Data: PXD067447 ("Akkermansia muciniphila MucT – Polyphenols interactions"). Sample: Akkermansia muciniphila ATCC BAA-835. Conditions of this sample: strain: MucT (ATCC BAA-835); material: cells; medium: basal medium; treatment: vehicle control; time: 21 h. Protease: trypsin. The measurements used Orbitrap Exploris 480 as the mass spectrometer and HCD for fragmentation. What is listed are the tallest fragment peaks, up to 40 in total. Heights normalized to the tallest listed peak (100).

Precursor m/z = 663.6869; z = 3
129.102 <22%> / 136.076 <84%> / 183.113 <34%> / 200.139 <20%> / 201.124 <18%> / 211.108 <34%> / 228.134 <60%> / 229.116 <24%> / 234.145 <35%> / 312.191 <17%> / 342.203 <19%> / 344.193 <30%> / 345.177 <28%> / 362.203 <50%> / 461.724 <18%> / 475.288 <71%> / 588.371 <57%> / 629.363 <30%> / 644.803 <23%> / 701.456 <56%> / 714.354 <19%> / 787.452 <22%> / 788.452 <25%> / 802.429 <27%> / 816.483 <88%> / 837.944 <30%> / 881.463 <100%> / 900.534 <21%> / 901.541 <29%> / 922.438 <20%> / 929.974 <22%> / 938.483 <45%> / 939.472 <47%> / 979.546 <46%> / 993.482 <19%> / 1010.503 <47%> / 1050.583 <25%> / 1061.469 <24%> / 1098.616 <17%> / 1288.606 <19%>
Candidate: LNSAGRDPGAAYDLLIQSK
Certainty: 99%
Elemental formula: C86H141N25O29
Precursor error: +3.1 ppm
Backbone bonds with an ion: 13 of 18
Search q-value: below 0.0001
Protein: Uncharacterized protein (Amuc_1910, B2UNK8)
Residues: 58-76
Measured neutral mass: 1988.039 Da
Fragment annotation:
m/z 234.15: y(2)+
m/z 362.20: y(3)+
m/z 475.29: y(4)+
m/z 588.37: y(5)+
m/z 701.46: y(6)+
m/z 816.48: y(7)+
m/z 979.55: y(8)+
m/z 1050.58: y(9)+
m/z 802.43: y(15)++
m/z 837.94: y(16)++
m/z 881.46: y(17)++
m/z 938.48: y(18)++
m/z 228.13: b(2)+
m/z 714.35: b(7)+
m/z 939.47: b(10)+
m/z 1010.50: b(11)+
m/z 644.80: b(13)++
m/z 129.10: y(1)-H2O+
m/z 344.19: y(3)-H2O+
m/z 345.18: y(3)-NH3+
m/z 929.97: y(18)-NH3++
m/z 211.11: b(2)-NH3+
m/z 922.44: b(10)-NH3+
m/z 461.72: b(10)-NH3++
m/z 993.48: b(11)-NH3+
m/z 200.14: a(2)+
m/z 342.20: internal DLL
m/z 136.08: imm Y